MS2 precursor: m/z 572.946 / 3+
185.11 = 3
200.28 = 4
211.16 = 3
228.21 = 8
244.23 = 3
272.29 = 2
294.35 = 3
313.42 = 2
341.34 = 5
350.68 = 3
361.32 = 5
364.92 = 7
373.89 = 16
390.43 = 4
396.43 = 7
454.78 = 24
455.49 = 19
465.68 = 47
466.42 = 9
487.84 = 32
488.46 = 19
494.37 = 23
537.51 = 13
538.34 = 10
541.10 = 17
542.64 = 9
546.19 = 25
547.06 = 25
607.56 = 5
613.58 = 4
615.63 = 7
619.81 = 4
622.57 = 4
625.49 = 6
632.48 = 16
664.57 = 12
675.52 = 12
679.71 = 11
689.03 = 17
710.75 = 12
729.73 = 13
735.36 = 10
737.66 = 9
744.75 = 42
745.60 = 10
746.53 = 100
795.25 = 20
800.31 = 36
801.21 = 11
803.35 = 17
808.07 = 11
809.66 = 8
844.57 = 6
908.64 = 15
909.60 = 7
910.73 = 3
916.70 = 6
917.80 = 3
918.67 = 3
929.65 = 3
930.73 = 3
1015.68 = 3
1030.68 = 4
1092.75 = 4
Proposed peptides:
1. [+57.0215]-ATEEHPSPFGIPYSK | likely, 80%
Measured neutral mass: 1715.816 Da
Peak identities: 494.37 y4, 607.56 y5, 664.57 y6, 908.64 y8, 454.78 y8^2+, 1092.75 y10, 615.63 y11^2+, 744.75 y13^2+, 795.25 y14^2+, 488.46 b4, 625.49 b5, 313.42 b5^2+, 809.66 b7, 341.34 b3-H2O, 547.06 y10^2+ or b10-H2O^2+, 909.60 y8 13C

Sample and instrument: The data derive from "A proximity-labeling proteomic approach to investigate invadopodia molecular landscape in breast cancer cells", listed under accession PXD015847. This sample is of Homo sapiens origin. Experimental condition: strain: MDA-MB-231; material: cells; extract: avidin pulldown of biotinylated proteins. Proteolysis: trypsin. Mass spectrometer used: LTQ Orbitrap Velos. Fragment tolerance: 0.5 m/z.